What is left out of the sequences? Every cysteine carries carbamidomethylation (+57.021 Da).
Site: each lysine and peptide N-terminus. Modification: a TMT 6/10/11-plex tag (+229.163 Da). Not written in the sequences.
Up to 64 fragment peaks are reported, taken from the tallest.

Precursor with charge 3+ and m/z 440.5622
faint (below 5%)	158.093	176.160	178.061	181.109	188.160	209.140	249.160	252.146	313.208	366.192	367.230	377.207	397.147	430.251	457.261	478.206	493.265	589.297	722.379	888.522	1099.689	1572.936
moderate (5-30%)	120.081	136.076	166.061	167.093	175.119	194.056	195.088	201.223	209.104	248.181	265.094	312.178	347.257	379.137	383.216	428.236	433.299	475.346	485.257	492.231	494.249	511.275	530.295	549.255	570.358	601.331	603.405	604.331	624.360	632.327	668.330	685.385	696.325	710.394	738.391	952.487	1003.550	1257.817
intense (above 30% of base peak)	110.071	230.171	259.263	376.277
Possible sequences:
* M[Oxidation]N[Deamidated]GFIQAHR: 99%
PTMs: oxidation on M1 and deamidation on N2; Elemental formula: C54[13C]4H91N16[15N]O16S; Matched intensity: 41%; Backbone bonds with an ion: 8 of 8; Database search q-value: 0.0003; Measured neutral mass: 1318.665 Da; Order not fixed by the main ion series: none
Interpreted peaks:
- 110.071: imm. H
- 120.081: imm. F
- 158.093: y1-NH3
- 175.119: y1
- 230.171: cleaved tag
- 312.178: y2
- 366.192: y3-NH3
- 377.207: b1
- 383.216: y3
- 428.236: b2-CH4SO
- 485.257: b3-CH4SO
- 492.231: b2
- 493.265: y4-H2O
- 494.249: y4-NH3
- 511.275: y4
- 549.255: b3
- 624.360: y5
- 632.327: b4-CH4SO
- 668.330: a4
- 696.325: b4

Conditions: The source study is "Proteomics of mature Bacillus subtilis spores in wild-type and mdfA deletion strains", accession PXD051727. Species: Bacillus subtilis PY79. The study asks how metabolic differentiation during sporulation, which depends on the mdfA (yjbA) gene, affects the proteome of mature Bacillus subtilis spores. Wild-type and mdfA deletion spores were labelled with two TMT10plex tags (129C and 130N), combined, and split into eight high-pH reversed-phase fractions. Sample details: strain: PY79; material: mature spores; extract: high pH reversed-phase peptide fraction; fraction: 3. Proteolysis was carried out with trypsin. The instrument in this experiment was Orbitrap Fusion.